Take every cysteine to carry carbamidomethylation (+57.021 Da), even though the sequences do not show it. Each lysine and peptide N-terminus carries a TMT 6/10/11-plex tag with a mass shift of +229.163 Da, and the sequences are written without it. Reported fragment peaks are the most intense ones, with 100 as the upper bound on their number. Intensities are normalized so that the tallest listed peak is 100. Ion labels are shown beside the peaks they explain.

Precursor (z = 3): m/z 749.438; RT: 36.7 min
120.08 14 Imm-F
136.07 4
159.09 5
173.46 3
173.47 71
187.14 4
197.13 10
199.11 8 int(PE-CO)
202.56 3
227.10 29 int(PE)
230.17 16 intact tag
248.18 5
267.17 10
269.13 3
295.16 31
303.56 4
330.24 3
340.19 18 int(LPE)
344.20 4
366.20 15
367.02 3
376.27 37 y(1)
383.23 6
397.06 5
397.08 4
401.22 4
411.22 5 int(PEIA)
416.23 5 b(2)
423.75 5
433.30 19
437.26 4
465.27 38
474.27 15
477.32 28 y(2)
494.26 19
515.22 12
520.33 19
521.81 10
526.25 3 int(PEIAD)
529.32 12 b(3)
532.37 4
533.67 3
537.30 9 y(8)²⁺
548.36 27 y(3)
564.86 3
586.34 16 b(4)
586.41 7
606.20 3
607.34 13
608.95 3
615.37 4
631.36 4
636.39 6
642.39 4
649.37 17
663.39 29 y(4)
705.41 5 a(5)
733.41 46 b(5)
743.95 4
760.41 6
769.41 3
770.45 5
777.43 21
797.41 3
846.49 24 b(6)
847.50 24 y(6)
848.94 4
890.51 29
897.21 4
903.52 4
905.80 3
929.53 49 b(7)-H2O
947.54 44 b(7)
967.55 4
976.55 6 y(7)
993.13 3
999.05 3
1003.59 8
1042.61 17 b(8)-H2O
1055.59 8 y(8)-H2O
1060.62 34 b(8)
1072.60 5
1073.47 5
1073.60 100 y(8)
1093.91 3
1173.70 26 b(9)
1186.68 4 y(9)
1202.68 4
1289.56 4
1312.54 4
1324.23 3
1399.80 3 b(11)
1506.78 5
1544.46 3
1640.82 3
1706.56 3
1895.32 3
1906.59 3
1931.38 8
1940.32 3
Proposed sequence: DAIGFITLLPEIADATK
Confidence: 99%
PTMs: only the fixed ones; Theoretical neutral mass: 2245.2975 Da; Share of listed intensity explained: 53%; Bonds covered: 14 of 16; Protein: Nitronate monooxygenase domain-containing protein (CTHT_0074680, G0SI66); Protein positions: 180-196; Organism: Chaetomium thermophilum; Residues the ladder does not order: D1-A2, I12-A13

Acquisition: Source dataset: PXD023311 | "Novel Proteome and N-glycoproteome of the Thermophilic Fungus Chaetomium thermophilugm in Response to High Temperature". The sample derives from Thermochaetoides thermophila. Sample conditions: strain: CGMCC 3.17990; material: mycelium; medium: CCM medium; time: 3 days growth; temperature: 30, 50 and 55 °C mixed in one TMT set; fraction: 10. The proteins underwent trypsin digestion. For these measurements the instrument was Q Exactive Plus and fragmentation was done by HCD.